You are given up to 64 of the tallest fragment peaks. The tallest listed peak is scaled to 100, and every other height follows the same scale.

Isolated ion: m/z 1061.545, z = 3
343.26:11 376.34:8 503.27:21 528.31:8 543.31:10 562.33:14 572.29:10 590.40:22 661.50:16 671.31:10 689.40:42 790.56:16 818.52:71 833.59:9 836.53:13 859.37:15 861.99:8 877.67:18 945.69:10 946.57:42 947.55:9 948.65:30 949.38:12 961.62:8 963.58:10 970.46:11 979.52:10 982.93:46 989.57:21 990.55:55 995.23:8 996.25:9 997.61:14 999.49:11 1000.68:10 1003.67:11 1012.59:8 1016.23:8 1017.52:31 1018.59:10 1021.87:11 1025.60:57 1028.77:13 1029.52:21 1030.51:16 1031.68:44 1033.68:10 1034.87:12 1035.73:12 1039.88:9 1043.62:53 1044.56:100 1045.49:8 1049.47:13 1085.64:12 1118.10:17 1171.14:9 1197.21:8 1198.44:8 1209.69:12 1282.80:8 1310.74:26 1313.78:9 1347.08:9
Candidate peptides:
#1 [+229.1629]-TLIFESEC[+57.0215]TPQSQFSIHASSNVNK[+229.1629] (prob. 99%)
Elemental formula: C133[13C]8H222N34[15N]2O45S | Intensity explained: 18% | Cleavages seen: 9 of 23 | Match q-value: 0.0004 | Source protein: tRNA (guanine(27)-N(2))-dimethyltransferase (TRMT1L, Q7Z2T5) | Position in protein: 562-585 | Taxon: Homo sapiens | Precursor neutral mass: 3181.613 Da
Fragment annotation: y1 = 376.34, y5 = 790.56, y6 = 877.67, y7 = 948.65, y8 = 1085.64, y21++ = 1313.78, b5 = 833.59, b8 = 1209.69, b9 = 1310.74, b17++ = 1118.10, b19++ = 1197.21, b7-H2O = 1031.68, a9 = 1282.80

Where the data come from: Organism of origin: Homo sapiens. Conditions of this sample: run type: fraction series; strain: Jurkat; material: cells; health: T-cell acute lymphoblastic leukemia cell line; time: 4 hours; tmt channels: vehicle (DMSO) x3, ALV1 1 µM, ALV2 1 µM; fraction: 22. Protein cleavage by trypsin. The instrument in this experiment was Orbitrap Fusion Lumos; ions were fragmented by CID. MS2 resolution: low (0.5 m/z tolerance).